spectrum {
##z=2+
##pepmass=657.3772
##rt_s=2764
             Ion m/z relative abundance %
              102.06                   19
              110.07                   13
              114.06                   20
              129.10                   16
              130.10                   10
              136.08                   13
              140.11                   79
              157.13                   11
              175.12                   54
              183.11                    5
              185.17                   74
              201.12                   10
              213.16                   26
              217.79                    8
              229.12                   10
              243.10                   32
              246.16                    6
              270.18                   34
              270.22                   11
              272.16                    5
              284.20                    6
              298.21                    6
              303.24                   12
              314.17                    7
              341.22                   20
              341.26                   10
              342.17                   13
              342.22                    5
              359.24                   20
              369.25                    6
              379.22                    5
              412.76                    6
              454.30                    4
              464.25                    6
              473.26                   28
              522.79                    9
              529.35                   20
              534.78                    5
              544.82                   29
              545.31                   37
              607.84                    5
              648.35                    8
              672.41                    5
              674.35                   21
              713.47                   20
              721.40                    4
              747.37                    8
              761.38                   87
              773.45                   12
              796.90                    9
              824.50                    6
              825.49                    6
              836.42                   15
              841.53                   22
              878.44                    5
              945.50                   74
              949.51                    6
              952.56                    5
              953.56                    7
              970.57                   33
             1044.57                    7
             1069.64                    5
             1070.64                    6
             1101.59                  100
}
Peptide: VIGVK[Propionyl]SEGEIAR - fairly high
Chemical formula: C57H100N16O19
Precursor mass error: +3.6 ppm
Species: Homo sapiens
Measured neutral mass: 1312.740 Da
Order taken from the database: G8-E9
Peak assignments: 1101.59 is y10; 761.38 is y7; 185.17 is a2; 945.50 is y8; 175.12 is y1; 545.31 is y5; 270.18 is b3; 473.26 is y8 2+; 213.16 is b2; 674.35 is y6; 359.24 is y3; 341.22 is GVK[Propionyl] internal; 102.06 is Imm-E; 341.26 is a4; 522.79 is y9 2+; 1044.57 is y9; 314.17 is EIA internal; 246.16 is y2; 284.20 is VK[Propionyl] internal; 464.25 is y8-H2O 2+; 369.25 is b4; 342.22 is y3-NH3; 272.16 is K[Propionyl]S internal; 607.84 is y11 2+; 454.30 is IGVK[Propionyl] internal

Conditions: Taxon: Homo sapiens. Experimental condition: strain: U2OS; material: cells (histone gel bands from total extract). For digestion, trypsin was used. The peptide ions were fragmented by HCD; the mass spectrometer was Q Exactive HF.